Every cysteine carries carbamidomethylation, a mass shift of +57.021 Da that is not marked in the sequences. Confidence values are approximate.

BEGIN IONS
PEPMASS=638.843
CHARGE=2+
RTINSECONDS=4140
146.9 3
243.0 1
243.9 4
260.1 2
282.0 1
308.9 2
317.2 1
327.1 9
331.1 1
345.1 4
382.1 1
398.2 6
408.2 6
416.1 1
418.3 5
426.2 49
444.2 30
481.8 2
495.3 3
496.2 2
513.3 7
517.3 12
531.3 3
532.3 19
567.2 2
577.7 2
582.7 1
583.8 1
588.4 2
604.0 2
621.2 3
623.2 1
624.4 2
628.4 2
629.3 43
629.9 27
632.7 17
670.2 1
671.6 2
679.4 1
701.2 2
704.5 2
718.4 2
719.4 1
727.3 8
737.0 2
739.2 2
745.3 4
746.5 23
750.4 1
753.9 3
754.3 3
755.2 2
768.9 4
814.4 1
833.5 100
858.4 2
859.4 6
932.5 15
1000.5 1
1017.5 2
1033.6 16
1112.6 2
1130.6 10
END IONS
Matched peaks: 418.3 (y4), 532.3 (y5 +N), 746.5 (y7 +DV), 833.5 (y8 +S), 932.5 (y9 +V), 1033.6 (y10 +T), 517.3 (y10^2), 345.1 (b4), 444.2 (b5 +V), 531.3 (b6 +S), 745.3 (b8 +DV), 859.4 (b9 +N), 1017.5 (b11 +SA), 1130.6 (b12 +L), 327.1 (b4-18), 426.2 (b5-18), 513.3 (b6-18), 628.4 (b7-18), 727.3 (b8-18), 629.9 (precursor-18^2)
Match: SGVTVSDVNSALK, probability 0.99
Modifications: none
Bond coverage: 8 of 12
From protein: Glyceraldehyde-3-phosphate dehydrogenase (dsmv_2023, S7VAE6)
Location: 251-263
Species: Desulfococcus multivorans
Residues the ladder does not order: S1-V3, D7-V8, S10-A11

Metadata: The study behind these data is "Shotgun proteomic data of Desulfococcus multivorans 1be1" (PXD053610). Source organism: Desulfococcus multivorans DSM 2059. Recorded for this sample: strain: 1be1 (DSM 2059); material: cells; extract: whole-cell lysate, tryptic digest (soluble proteins, shotgun). Protein cleavage by trypsin. Instrument | Bruker Daltonics amaZon series. Fragment masses are of low resolution, good to about 0.5 m/z.